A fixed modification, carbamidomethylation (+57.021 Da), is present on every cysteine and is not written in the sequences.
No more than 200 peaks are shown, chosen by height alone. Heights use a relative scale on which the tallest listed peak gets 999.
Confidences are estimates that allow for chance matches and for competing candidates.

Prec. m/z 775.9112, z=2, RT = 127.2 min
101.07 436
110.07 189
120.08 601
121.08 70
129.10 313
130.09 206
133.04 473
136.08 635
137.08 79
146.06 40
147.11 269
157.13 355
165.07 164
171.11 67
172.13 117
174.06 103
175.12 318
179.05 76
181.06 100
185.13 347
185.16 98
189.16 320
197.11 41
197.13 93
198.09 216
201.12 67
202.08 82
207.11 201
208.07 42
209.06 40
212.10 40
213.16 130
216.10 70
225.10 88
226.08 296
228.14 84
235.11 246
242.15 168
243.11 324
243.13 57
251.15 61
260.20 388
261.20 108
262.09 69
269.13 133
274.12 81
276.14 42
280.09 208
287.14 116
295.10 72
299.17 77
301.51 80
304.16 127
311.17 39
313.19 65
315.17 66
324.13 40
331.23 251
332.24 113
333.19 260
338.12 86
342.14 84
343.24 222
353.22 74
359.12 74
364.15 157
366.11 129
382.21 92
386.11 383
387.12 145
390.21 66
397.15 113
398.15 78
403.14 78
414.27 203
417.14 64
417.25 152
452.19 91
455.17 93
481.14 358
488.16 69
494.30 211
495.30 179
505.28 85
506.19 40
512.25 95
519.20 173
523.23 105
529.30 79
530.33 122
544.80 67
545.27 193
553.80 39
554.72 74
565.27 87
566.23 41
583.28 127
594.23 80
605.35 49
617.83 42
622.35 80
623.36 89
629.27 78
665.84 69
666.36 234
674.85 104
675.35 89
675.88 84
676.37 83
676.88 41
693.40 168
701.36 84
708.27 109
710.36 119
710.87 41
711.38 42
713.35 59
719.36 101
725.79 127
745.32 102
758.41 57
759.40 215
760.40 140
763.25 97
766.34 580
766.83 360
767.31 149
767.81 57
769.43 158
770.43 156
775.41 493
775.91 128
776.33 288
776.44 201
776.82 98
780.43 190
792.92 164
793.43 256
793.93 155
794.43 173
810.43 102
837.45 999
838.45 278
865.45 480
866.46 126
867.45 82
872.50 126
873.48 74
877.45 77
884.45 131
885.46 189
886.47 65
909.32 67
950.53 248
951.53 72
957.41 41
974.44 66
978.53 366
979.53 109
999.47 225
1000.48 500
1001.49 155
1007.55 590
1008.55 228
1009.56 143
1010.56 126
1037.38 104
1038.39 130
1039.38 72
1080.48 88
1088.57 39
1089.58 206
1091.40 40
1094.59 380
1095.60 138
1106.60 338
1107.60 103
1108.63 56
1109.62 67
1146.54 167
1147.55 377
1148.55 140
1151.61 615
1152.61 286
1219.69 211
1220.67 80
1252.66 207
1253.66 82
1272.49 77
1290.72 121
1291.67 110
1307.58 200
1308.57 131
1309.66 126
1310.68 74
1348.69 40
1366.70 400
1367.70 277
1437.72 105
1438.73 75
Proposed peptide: IAGGTGSGLGSYLLER
Estimated probability: 0.99
Intensity explained: 30% | Backbone bonds with an ion: 15 of 15 | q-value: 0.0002 | Observed mass: 1549.808 Da | Order not fixed by the main ion series: none
Peak labels:
837.45  y7
136.08  immonium Y
1151.61  y11
1007.55  y9
1366.70  y14
1094.59  y10
157.13  a2
185.13  b2
175.12  y1
1152.61  y11 isotope
838.45  y7 isotope
1367.70  y14 isotope
950.53  y8
1008.55  y9 isotope
198.09  int. GGT-H2O
1252.66  y12
780.43  y6
242.15  b3
693.40  y5
417.25  y3
1009.56  y9 2nd isotope
1095.60  y10 isotope
775.91  precursor++
304.16  y2
583.28  b8-H2O
1010.56  y9 3rd isotope
1309.66  y13
530.33  y4
710.36  y15-H2O++
287.14  y2-NH3
1291.67  y13-H2O
1437.72  y15
674.85  y14-H2O++
382.21  b5-H2O
675.35  y14-H2O++ isotope
228.14  int. GLG
676.37  y5-NH3
202.08  int. GSG
1253.66  y12 isotope
137.08  immonium Y isotope
299.17  b4
1438.73  y15 isotope
951.53  y8 isotope
216.10  int. GGT
315.17  int. GSGL
617.83  y12-H2O++
1348.69  y14-H2O

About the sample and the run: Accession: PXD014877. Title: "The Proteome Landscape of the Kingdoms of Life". The sample: organism: Gallus gallus; fraction: high-pH fraction 7. Proteins were digested with trypsin. Data were collected with HCD fragmentation on Q Exactive.